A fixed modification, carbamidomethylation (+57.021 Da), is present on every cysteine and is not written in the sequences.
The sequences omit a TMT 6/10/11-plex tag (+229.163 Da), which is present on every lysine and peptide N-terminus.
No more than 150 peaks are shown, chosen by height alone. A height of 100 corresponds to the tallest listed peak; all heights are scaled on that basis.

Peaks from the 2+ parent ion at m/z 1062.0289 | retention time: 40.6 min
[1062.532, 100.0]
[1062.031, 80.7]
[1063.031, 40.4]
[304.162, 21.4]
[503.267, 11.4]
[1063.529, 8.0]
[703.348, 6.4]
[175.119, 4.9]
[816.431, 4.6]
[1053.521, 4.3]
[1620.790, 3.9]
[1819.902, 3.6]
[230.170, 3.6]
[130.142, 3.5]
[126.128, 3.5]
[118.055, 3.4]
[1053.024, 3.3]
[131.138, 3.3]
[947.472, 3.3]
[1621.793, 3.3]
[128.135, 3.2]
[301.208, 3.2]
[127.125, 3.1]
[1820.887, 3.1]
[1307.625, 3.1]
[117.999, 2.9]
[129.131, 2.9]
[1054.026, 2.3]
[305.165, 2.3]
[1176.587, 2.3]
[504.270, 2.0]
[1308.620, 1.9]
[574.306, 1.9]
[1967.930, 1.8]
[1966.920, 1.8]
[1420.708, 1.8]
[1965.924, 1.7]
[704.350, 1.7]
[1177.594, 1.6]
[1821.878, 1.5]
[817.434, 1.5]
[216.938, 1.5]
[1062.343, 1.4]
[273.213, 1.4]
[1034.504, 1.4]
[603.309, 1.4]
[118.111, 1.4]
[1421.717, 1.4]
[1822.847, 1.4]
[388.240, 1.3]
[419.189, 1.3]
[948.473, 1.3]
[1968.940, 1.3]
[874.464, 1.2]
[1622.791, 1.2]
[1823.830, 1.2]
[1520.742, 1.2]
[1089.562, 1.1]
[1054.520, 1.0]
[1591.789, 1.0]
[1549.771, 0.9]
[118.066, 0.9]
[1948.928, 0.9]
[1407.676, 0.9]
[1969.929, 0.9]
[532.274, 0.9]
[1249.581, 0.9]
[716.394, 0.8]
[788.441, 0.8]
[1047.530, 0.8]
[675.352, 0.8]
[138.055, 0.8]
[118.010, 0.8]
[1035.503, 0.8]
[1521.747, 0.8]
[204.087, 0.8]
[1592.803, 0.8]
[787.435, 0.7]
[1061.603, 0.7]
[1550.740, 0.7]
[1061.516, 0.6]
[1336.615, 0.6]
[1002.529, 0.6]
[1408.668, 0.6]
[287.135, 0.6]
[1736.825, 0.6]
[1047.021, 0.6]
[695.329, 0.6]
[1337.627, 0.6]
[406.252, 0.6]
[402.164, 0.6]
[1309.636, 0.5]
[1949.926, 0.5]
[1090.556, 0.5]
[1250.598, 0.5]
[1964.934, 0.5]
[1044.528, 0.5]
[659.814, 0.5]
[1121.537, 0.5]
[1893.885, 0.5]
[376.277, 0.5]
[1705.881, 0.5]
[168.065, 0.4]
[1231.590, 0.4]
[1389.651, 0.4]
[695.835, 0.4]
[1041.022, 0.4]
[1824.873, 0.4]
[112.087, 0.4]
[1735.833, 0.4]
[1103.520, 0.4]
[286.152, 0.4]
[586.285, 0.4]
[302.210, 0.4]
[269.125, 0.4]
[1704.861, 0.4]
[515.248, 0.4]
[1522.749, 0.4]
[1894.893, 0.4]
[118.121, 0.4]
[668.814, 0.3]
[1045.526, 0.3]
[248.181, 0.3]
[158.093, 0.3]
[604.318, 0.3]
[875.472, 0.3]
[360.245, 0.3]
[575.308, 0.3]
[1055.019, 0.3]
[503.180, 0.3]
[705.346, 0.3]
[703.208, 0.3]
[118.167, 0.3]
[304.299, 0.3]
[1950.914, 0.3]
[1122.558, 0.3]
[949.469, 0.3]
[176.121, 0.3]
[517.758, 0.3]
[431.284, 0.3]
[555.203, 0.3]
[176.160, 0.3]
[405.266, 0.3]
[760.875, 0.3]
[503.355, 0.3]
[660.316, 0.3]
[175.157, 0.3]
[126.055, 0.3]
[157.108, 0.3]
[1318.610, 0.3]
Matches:
* ASDAEIMSSQSALALDER: very strong
Mods: only the fixed ones
Formula: C84[13C]4H148N23[15N]O34S
Monoisotopic mass: 2122.0415 Da
Mass error: +0.8 ppm
Share of listed intensity explained: 90%
Backbone bonds with an ion: 17 of 17
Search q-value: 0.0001
Matched peaks: y1 at 175.119 | y2 at 304.162 | y3 at 419.189 | y4 at 532.274 | y5 at 603.309 | y6 at 716.394 | y7 at 787.435 | y8 at 874.464 | y9 at 1002.529 | y10 at 1089.562 | y11 at 1176.587 | y12 at 1307.625 | y13 at 1420.708 | y14 at 1549.771 | y15 at 1620.790 | y16 at 1735.833 | y17 at 1822.847 | b1 at 301.208 | b2 at 388.240 | b3 at 503.267 | b4 at 574.306 | b5 at 703.348 | b6 at 816.431 | b7 at 947.472 | b8 at 1034.504 | b9 at 1121.537 | b10 at 1249.581 | b11 at 1336.615 | b12 at 1407.676 | b13 at 1520.742 | b14 at 1591.789 | b15 at 1704.861 | b16 at 1819.902 | b17 at 1948.928 | y1-H2O at 157.108 | y1-NH3 at 158.093 | y2-H2O at 286.152 | y2-NH3 at 287.135 | y3-NH3 at 402.164 | y4-NH3 at 515.248 | y5-NH3 at 586.285 | b9-H2O at 1103.520 | b10-H2O at 1231.590 | b11-H2O at 1318.610 | b12-H2O at 1389.651 | a1 at 273.213 | a2 at 360.245 | a5 at 675.352 | a6 at 788.441 | precursor-H2O^2 at 1053.024 | precursor^2 at 1062.031 | imm R-NH3 at 112.087 | intact tag at 230.170 | reporter ion at 126.128 | reporter ion at 127.125 | reporter ion at 128.135 | reporter ion at 129.131 | reporter ion at 130.142 | reporter ion at 131.138 | y1 iso1 at 176.121 | b1 iso1 at 302.210 | y2 iso1 at 305.165 | b3 iso1 at 504.270 | b4 iso1 at 575.308 | y5 iso1 at 604.318 | b5 iso1 at 704.350 | b6 iso1 at 817.434 | y8 iso1 at 875.472 | b7 iso1 at 948.473 | b7 iso2 at 949.469 | b8 iso1 at 1035.503 | precursor-H2O^2 iso1 at 1053.521 | precursor-H2O^2 iso2 at 1054.026 | precursor-H2O^2 iso3 at 1054.520 | precursor^2 iso1 at 1062.532 | precursor^2 iso2 at 1063.031 | precursor^2 iso3 at 1063.529 | y10 iso1 at 1090.556 | y11 iso1 at 1177.594 | y12 iso1 at 1308.620 | b11 iso1 at 1337.627 | b12 iso1 at 1408.668 | y13 iso1 at 1421.717 | b13 iso1 at 1521.747 | b13 iso2 at 1522.749 | b14 iso1 at 1592.803 | y15 iso1 at 1621.793 | y15 iso2 at 1622.791 | y16 iso1 at 1736.825 | b17 iso1 at 1949.926 | b17 iso2 at 1950.914

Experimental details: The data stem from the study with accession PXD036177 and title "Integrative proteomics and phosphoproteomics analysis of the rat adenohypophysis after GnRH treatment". The material is from Rattus norvegicus. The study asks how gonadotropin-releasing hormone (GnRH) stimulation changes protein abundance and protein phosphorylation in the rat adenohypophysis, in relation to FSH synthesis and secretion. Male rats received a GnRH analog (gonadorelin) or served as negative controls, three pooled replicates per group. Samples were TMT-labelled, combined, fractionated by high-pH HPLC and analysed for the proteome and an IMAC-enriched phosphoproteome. The sample: material: adenohypophysis; multiplexed conditions: negative control and GnRH (gonadorelin) treated. The digest was prepared with trypsin. Fragment spectra were generated by HCD and measured on Q Exactive HF.